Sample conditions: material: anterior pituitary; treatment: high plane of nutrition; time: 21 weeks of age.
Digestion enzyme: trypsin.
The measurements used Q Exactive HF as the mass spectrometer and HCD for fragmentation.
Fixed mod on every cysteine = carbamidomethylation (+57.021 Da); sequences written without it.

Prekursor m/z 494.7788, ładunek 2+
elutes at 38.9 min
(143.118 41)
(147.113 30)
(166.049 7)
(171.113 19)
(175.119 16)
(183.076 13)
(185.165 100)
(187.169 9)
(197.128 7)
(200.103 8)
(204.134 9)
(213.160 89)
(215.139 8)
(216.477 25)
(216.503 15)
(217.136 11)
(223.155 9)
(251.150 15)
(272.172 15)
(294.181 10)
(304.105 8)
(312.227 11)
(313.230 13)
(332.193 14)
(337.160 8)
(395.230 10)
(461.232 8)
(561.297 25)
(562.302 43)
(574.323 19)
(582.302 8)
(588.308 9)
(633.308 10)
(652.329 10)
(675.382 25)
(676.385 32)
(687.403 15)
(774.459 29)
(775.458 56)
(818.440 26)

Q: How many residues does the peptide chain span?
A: It contains 9 residues.

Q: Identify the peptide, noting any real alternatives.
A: AVMLLEGQK - very high, 99%

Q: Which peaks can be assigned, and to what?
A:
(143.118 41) a2
(147.113 30) y1
(166.049 7) ?
(171.113 19) b2
(175.119 16) ?
(183.076 13) ?
(185.165 100) ?
(187.169 9) ?
(197.128 7) ?
(200.103 8) ?
(204.134 9) ?
(213.160 89) ?
(215.139 8) ?
(216.477 25) ?
(216.503 15) ?
(217.136 11) ?
(223.155 9) ?
(251.150 15) ?
(272.172 15) ?
(294.181 10) ?
(304.105 8) ?
(312.227 11) ?
(313.230 13) ?
(332.193 14) y3
(337.160 8) ?
(395.230 10) ?
(461.232 8) y4
(561.297 25) ?
(562.302 43) ?
(574.323 19) y5
(582.302 8) ?
(588.308 9) ?
(633.308 10) ?
(652.329 10) ?
(675.382 25) ?
(676.385 32) ?
(687.403 15) y6
(774.459 29) ?
(775.458 56) ?
(818.440 26) y7

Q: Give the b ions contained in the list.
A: b2.